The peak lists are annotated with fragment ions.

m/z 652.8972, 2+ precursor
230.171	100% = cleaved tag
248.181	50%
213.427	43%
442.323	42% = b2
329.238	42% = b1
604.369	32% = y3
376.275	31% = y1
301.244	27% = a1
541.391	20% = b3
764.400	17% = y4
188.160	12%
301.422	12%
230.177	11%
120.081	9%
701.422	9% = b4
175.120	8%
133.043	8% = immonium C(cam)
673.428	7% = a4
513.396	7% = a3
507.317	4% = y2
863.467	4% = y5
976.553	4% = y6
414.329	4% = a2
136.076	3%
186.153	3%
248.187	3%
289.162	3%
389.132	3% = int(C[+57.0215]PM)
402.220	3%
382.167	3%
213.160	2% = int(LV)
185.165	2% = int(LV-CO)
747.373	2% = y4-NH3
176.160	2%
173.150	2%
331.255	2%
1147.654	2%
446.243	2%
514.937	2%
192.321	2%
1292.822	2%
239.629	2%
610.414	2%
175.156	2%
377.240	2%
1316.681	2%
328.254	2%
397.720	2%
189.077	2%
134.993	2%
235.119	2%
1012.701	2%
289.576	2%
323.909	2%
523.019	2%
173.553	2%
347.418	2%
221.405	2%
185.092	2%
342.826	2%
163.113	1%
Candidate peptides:
  [+229.1629]-VLVC[+57.0215]PMK[+229.1629], probability 0.99
Molecular formula: C53[13C]8H107N11[15N]2O13S2; Mass error: +2.8 ppm; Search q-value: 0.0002; From protein: Retinoblastoma-binding protein 5 (Rbbp5, Q8BX09); Residues: 123-129; Organism: Mus musculus; Precursor neutral mass: 1303.780 Da

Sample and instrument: In terms of species, the sample is from Mus musculus. Conditions of this sample: run type: fraction series; material: hippocampus; time: 12 months of age; extract: RIPA-insoluble fraction (8 M urea, 2% SDS); tmt mix: wild type and N40K transgenic; fraction: 36. The peptides come from proteins digested with trypsin. Spectra were recorded on Q Exactive HF using HCD fragmentation.